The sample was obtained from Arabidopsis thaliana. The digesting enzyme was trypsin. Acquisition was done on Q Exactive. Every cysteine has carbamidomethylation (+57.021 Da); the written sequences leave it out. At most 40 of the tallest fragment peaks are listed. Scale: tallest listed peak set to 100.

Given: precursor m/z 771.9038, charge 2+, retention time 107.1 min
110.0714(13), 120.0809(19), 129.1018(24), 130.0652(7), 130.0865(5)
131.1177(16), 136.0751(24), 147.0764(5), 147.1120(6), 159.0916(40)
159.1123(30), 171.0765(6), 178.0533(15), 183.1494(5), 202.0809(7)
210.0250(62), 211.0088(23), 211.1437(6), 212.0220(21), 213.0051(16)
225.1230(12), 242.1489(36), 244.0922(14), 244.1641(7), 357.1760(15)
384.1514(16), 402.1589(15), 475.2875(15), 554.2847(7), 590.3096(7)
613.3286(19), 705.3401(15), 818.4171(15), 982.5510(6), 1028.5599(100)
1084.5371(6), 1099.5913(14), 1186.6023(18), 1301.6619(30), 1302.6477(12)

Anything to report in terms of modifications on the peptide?
The answer is no.

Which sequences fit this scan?
IQDSAPLLDDLQSK 0.99

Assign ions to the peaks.
y1-H2O 129.1018; y1-NH3 130.0865; y1 147.1120; b2-NH3 225.1230; b2 242.1489; b3 357.1760; int. QDSA 402.1589; y4 475.2875; y5 590.3096; y6 705.3401; y7 818.4171; y9 1028.5599; y10 1099.5913; y12 1301.6619